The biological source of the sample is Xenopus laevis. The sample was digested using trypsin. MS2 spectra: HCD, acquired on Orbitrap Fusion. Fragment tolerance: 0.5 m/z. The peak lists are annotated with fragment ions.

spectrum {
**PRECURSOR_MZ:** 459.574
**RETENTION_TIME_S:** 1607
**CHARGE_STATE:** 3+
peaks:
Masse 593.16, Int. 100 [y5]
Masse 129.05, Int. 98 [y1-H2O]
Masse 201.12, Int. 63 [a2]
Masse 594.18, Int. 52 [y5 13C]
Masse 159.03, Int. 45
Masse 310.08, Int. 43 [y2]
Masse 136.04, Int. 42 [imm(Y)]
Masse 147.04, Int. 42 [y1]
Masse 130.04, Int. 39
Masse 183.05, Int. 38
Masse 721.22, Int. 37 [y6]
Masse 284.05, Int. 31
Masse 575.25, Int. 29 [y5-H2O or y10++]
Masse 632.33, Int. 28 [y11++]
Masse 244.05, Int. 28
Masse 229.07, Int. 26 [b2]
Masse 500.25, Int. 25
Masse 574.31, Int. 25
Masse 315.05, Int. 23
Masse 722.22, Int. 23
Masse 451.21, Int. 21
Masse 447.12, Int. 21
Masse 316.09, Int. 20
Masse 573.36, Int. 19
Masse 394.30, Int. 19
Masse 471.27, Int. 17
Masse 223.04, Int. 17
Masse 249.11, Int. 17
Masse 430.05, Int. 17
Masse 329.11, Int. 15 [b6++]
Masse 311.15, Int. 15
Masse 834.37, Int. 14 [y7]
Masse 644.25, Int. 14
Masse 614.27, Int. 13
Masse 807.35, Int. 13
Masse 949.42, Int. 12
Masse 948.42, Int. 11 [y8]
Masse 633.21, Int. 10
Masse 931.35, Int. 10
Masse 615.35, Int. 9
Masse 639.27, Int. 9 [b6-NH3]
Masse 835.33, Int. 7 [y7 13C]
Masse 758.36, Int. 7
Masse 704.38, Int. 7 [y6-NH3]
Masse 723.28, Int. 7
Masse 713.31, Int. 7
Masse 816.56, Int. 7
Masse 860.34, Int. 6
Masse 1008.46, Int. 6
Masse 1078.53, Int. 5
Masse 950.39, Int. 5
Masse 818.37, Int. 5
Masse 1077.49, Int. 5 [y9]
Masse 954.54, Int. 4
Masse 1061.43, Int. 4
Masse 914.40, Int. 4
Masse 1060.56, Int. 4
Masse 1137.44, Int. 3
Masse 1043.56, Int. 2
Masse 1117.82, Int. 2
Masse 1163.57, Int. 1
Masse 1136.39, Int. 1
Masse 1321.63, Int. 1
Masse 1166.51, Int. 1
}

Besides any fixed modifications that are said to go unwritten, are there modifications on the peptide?
No reportable modification.

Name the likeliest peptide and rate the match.
LDAENIKPGEYK 99%